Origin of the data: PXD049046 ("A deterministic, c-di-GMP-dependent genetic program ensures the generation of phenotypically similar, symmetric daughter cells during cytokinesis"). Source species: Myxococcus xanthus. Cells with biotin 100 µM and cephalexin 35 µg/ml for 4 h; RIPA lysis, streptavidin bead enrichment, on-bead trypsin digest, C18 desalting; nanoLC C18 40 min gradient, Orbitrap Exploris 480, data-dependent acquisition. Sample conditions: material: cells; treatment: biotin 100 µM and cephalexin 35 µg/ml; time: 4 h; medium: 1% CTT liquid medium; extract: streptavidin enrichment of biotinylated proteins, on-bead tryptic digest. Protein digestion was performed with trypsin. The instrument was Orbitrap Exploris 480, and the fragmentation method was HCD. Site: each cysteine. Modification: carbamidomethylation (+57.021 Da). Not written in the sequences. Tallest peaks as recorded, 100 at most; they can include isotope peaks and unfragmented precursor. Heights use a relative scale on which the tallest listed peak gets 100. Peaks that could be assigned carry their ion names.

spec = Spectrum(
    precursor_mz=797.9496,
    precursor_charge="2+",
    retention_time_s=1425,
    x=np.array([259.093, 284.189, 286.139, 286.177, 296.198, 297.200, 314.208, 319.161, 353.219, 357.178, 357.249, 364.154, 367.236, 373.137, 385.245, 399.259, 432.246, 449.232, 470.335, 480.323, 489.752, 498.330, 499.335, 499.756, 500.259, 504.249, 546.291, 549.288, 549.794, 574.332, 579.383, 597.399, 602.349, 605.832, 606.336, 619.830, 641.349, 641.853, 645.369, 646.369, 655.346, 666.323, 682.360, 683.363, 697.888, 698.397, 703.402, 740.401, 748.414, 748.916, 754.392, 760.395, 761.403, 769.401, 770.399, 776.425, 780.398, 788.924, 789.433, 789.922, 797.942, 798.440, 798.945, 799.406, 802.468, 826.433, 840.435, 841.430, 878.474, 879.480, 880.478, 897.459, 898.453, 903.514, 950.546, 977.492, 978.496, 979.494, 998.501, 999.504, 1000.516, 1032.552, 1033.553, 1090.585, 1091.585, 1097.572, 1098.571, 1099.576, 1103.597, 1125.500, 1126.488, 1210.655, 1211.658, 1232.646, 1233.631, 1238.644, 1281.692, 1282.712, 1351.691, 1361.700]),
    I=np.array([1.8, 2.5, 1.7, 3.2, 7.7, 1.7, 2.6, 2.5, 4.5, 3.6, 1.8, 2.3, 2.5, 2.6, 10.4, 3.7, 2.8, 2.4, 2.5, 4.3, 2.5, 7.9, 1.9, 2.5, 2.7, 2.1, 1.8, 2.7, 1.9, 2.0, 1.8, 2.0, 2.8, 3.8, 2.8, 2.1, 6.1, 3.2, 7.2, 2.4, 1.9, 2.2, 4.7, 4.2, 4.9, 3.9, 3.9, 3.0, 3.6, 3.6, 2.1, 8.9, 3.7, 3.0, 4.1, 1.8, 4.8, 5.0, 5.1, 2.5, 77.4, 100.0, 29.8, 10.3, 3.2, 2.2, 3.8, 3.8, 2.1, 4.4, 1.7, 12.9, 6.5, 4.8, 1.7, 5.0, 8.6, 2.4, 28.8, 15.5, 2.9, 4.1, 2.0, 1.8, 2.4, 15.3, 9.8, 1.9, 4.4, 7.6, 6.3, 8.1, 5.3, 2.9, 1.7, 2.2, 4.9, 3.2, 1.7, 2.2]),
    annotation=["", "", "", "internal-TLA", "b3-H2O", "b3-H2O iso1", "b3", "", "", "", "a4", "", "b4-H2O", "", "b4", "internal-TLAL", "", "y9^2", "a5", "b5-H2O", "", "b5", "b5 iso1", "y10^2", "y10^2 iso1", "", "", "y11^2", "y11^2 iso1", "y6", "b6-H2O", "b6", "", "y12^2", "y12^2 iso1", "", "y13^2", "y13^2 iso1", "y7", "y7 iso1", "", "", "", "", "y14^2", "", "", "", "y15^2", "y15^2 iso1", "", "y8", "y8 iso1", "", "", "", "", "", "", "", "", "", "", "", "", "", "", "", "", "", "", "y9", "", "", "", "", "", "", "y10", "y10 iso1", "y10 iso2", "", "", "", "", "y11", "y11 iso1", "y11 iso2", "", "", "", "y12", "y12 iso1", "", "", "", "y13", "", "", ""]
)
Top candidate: VTLALVTHDAGGLTAR (prob. 0.99)
Elemental formula: C69H119N21O22; Theoretical neutral mass: 1593.8839 Da; Error: +0.5 ppm; Bonds covered: 10 of 15; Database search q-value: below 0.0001; Order taken from the database: G11-R16